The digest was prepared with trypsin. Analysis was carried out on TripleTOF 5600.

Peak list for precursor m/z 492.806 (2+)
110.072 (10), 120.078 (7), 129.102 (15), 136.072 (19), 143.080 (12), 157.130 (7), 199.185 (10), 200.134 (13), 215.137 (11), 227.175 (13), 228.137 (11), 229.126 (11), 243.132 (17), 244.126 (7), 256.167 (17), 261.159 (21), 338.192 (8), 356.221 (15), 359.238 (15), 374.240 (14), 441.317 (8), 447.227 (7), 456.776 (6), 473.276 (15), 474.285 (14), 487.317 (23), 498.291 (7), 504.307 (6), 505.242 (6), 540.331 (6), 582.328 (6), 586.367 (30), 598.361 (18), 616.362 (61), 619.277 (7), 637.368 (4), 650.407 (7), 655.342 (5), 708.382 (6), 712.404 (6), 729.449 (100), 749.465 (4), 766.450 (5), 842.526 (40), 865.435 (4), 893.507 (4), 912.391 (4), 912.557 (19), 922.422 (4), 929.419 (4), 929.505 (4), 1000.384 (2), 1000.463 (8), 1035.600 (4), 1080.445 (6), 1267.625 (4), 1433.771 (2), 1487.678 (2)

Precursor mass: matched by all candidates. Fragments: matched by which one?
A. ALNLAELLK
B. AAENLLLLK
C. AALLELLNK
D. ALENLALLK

The answer is C. Matched fragment ions of the b and y series: 0 for A, 2 for B, 9 for C and 0 for D.

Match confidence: high
Interpreted peaks:
- y_1-H2O, 129.102
- b_2, 143.080
- int LE-CO, 215.137
- int LL, 227.175
- int LE, 243.132
- y_2-NH3, 244.126
- b_3, 256.167
- y_2, 261.159
- y_6-H2O++, 356.221
- y_3, 374.240
- y_4, 487.317
- b_5, 498.291
- y_5-H2O, 598.361
- y_5, 616.362
- y_6, 729.449
- y_7, 842.526